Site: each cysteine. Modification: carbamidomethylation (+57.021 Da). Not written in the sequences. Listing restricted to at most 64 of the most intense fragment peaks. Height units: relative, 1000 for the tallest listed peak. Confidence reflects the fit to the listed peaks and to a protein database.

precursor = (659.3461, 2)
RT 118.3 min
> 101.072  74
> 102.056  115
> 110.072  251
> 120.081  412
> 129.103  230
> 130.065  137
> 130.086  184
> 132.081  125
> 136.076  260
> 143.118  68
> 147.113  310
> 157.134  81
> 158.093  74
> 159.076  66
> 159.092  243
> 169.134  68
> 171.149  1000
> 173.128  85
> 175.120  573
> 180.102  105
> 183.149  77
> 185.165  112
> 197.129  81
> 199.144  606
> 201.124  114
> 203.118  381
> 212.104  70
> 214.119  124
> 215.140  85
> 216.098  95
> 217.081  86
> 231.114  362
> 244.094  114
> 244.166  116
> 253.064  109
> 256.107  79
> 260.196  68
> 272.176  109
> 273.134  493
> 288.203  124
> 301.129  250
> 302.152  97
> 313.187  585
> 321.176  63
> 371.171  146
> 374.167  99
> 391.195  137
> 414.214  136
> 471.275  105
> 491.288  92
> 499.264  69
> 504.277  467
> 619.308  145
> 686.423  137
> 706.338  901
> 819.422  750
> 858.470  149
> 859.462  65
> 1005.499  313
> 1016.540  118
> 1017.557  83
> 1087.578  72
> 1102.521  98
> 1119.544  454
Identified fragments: 175.120 [y1] | 391.195 [y3] | 504.277 [y4] | 619.308 [y5] | 706.338 [y6] | 819.422 [y7] | 1005.499 [y8] | 1119.544 [y9] | 199.144 [b2] | 313.187 [b3] | 499.264 [b4] | 158.093 [y1-17] | 374.167 [y3-17] | 1102.521 [y9-17] | 171.149 [a2] | 471.275 [a4] | 173.128 [internal IS-28] | 201.124 [internal IS] | 214.119 [internal VN] | 217.081 [internal SE] | 273.134 [internal NW-28] | 301.129 [internal NW] | 414.214 [internal NWI] | 102.056 [Imm-E] | 159.092 [Imm-W]
Rank 1: VVNWISDISER
Posterior probability: 99%
Close rivals: none
Modified residues: none | Elemental formula: C58H92N16O19 | Calculated mass: 1316.6725 Da | Precursor error: +3.9 ppm | Cleavages seen: 8 of 10 | From protein: Malonyl-CoA decarboxylase, mitochondrial (mlcd-1, Q20048) | Location: 314-324 | Protein's organism: Caenorhabditis elegans | Observed mass: 1316.678 Da | Order not fixed by the main ion series: S9-E10

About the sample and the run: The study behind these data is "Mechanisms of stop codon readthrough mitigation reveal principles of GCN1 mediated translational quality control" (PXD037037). Organisms in this study: Caenorhabditis elegans and Homo sapiens. Enzymatic digestion was performed using trypsin. MS/MS on Q Exactive HF, fragmentation by HCD.